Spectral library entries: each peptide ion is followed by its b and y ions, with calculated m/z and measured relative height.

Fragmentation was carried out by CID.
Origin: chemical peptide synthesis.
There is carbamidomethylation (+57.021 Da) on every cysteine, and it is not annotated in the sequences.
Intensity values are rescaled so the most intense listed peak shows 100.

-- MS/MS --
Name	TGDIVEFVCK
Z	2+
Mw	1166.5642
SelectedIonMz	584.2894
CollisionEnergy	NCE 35
274.103/52 <b3>;
307.143/16 <y2>;
341.665/2 <y5 2+>;
387.187/29 <b4>;
406.212/13 <y3>;
486.256/34 <b5>;
505.255/2 <y8 2+>;
553.280/36 <y4>;
615.298/12 <b6>;
682.323/93 <y5>;
762.367/7 <b7>;
781.391/100 <y6>;
861.435/12 <b8>;
894.475/23 <y7>;
1009.502/15 <y8>;
1021.466/10 <b9>;
1066.524/2 <y9>

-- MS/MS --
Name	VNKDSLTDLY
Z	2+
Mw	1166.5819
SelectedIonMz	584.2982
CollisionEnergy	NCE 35
182.081/48 <y1>;
214.119/7 <b2>;
295.165/20 <y2>;
342.214/6 <b3>;
410.192/9 <y3>;
437.219/27 <b8 2+>;
457.241/10 <b4>;
477.743/1 <y8 2+>;
493.761/100 <b9 2+>;
511.240/18 <y4>;
534.764/2 <y9 2+>;
544.273/11 <b5>;
624.324/6 <y5>;
657.357/33 <b6>;
711.356/3 <y6>;
758.404/30 <b7>;
826.383/5 <y7>;
873.431/47 <b8>;
954.478/24 <y8>;
986.515/59 <b9>;
1068.521/7 <y9>

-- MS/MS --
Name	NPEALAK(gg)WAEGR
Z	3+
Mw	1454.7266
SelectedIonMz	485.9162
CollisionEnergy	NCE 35
175.119/3 <y1>;
212.103/8 <b2>;
216.614/5 <y4 2+>;
232.140/19 <y2>;
309.653/17 <y5 2+>;
341.146/7 <b3>;
361.183/58 <y3>;
412.183/14 <b4>;
419.725/22 <b7 2+>;
430.722/34 <y6 2+>;
432.220/100 <y4>;
466.241/29 <y7 2+>;
512.764/8 <b8 2+>;
522.783/20 <y8 2+>;
525.267/20 <b5>;
548.283/10 <b9 2+>;
558.301/29 <y9 2+>;
596.304/34 <b6>;
612.804/3 <b10 2+>;
618.299/75 <y5>;
622.823/22 <y10 2+>;
641.315/2 <b11 2+>;
671.349/29 <y11 2+>;
838.442/7 <b7>

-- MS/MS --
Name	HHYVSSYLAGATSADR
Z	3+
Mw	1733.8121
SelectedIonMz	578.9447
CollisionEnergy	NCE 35
275.125/1 <b2>;
290.146/3 <y2>;
361.183/14 <y3>;
374.683/5 <y8 2+>;
431.225/2 <y9 2+>;
437.696/4 <b7 2+>;
438.188/4 <b3>;
448.215/18 <y4>;
494.238/42 <b8 2+>;
529.756/100 <b9 2+>;
549.263/19 <y5>;
558.267/32 <b10 2+>;
593.786/34 <b11 2+>;
620.300/8 <y6>;
644.309/33 <b12 2+>;
677.321/33 <y7>;
687.826/17 <b13 2+>;
723.344/6 <b14 2+>;
730.854/6 <y14 2+>;
748.358/10 <y8>;
780.857/3 <b15 2+>;
861.442/1 <y9>;
874.384/6 <b7>;
987.468/3 <b8>

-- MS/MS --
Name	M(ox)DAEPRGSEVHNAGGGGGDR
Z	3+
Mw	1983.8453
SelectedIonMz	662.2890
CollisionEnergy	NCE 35
263.070/5 <b2>;
334.107/5 <b3>;
387.166/1 <b7 2+>;
404.189/2 <y4>;
449.200/18 <y10 2+>;
461.210/4 <y5>;
463.149/6 <b4>;
495.203/4 <b9 2+>;
498.734/35 <y11 2+>;
518.232/11 <y6>;
544.737/2 <b10 2+>;
575.253/100 <y7>;
613.267/42 <b11 2+>;
635.282/40 <y14 2+>;
646.290/42 <y8>;
670.288/16 <b12 2+>;
705.807/41 <b13 2+>;
734.318/11 <b14 2+>;
760.333/57 <y9>;
761.859/35 <y16 2+>;
762.828/25 <b15 2+>;
791.339/4 <b16 2+>;
826.380/6 <y17 2+>;
861.899/7 <y18 2+>;
897.392/6 <y10>;
905.874/17 <b19 2+>;
919.412/1 <y19 2+>;
989.399/22 <b9>;
1088.468/23 <b10>;
1225.527/1 <b11>

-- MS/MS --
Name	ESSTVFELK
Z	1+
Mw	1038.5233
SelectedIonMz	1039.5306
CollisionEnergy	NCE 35
389.239/19 <y3>;
405.162/3 <b4>;
504.230/14 <b5>;
536.308/100 <y4>;
635.376/22 <y5>;
651.298/8 <b6>;
736.424/20 <y6>;
780.341/14 <b7>;
823.456/27 <y7>;
893.425/11 <b8>;
910.488/40 <y8>

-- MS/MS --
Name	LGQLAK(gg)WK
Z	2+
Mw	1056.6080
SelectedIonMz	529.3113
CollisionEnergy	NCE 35
171.113/5 <b2>;
299.171/42 <b3>;
333.192/38 <y2>;
380.229/1 <y5 2+>;
412.255/22 <b4>;
444.259/30 <y6 2+>;
456.259/2 <b7 2+>;
472.769/79 <y7 2+>;
483.293/24 <b5>;
575.330/54 <y3>;
646.367/100 <y4>;
725.430/29 <b6>;
759.451/60 <y5>;
887.510/5 <y6>;
911.510/19 <b7>;
944.531/10 <y7>

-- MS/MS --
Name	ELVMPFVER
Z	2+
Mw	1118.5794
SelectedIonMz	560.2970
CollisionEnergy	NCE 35
243.134/7 <b2>;
304.162/5 <y2>;
324.179/29 <y5 2+>;
342.202/7 <b3>;
389.699/10 <y6 2+>;
403.230/2 <y3>;
439.234/2 <y7 2+>;
473.243/6 <b4>;
550.298/2 <y4>;
647.351/100 <y5>;
778.392/20 <y6>;
877.460/13 <y7>

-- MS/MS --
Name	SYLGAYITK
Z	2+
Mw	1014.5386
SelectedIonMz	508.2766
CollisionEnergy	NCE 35
248.160/2 <y2>;
251.103/44 <b2>;
361.245/2 <y3>;
364.187/24 <b3>;
383.229/8 <y7 2+>;
421.208/4 <b4>;
464.761/2 <y8 2+>;
492.245/4 <b5>;
524.308/6 <y4>;
595.345/5 <y5>;
652.366/67 <y6>;
655.309/2 <b6>;
765.451/100 <y7>;
768.393/3 <b7>;
869.440/4 <b8>

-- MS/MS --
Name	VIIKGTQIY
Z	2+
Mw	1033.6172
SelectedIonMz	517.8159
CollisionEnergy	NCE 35
182.081/43 <y1>;
213.160/15 <b2>;
295.165/20 <y2>;
326.244/6 <b3>;
370.737/6 <b7 2+>;
411.740/2 <y7 2+>;
423.224/3 <y3>;
427.279/35 <b8 2+>;
454.339/5 <b4>;
468.282/4 <y8 2+>;
581.293/6 <y5>;
612.408/5 <b6>;
709.388/6 <y6>;
740.466/45 <b7>;
822.472/46 <y7>;
853.551/100 <b8>;
935.556/23 <y8>

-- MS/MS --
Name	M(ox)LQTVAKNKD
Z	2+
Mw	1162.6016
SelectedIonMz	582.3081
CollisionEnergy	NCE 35
261.127/9 <b2>;
262.140/7 <y2>;
337.695/2 <y6 2+>;
376.183/7 <y3>;
388.219/2 <y7 2+>;
389.185/18 <b3>;
452.248/11 <y8 2+>;
490.233/13 <b4>;
504.278/33 <y4>;
508.790/11 <y9 2+>;
515.789/100 <b9 2+>;
575.315/20 <y5>;
589.301/4 <b5>;
660.339/9 <b6>;
674.383/7 <y6>;
775.431/38 <y7>;
788.433/4 <b7>;
902.476/22 <b8>;
903.489/18 <y8>;
1030.571/7 <b9>

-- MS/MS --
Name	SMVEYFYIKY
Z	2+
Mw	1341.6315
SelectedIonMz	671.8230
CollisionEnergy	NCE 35
219.080/7 <b2>;
310.176/39 <y2>;
318.148/7 <b3>;
423.260/9 <y3>;
447.191/8 <b4>;
448.731/2 <y6 2+>;
562.787/14 <y8 2+>;
581.286/27 <b9 2+>;
586.324/17 <y4>;
610.254/12 <b5>;
628.307/3 <y9 2+>;
733.392/15 <y5>;
757.323/37 <b6>;
896.455/19 <y6>;
920.386/15 <b7>;
1025.498/26 <y7>;
1033.470/100 <b8>;
1124.566/33 <y8>;
1161.565/53 <b9>